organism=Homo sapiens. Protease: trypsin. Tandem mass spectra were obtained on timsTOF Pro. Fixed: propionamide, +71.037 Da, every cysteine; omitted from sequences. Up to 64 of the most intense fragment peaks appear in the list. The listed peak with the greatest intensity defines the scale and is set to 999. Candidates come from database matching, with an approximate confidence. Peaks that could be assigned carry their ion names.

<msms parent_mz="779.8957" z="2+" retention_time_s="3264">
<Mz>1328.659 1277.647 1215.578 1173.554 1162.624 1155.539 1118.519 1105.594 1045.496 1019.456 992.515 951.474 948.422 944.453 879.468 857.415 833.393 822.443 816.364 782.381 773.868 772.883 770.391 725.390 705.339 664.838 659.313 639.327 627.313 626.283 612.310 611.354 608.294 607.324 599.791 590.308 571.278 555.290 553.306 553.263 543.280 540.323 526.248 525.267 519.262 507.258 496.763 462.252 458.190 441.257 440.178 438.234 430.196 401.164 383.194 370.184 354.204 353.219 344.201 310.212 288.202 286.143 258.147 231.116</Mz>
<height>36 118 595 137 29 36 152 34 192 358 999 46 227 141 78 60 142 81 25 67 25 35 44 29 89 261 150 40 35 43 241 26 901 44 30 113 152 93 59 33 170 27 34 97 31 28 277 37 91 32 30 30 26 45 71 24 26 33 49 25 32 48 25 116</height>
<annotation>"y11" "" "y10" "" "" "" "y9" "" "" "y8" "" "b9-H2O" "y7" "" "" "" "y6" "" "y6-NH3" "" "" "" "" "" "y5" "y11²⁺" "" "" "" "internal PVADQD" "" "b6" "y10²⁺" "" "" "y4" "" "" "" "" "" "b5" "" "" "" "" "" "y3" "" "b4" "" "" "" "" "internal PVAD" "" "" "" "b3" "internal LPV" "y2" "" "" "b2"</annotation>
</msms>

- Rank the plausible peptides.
  VMLPVADQDQCIR
Posterior probability: 99%
Alternative assignments: none close

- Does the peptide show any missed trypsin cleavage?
  None present.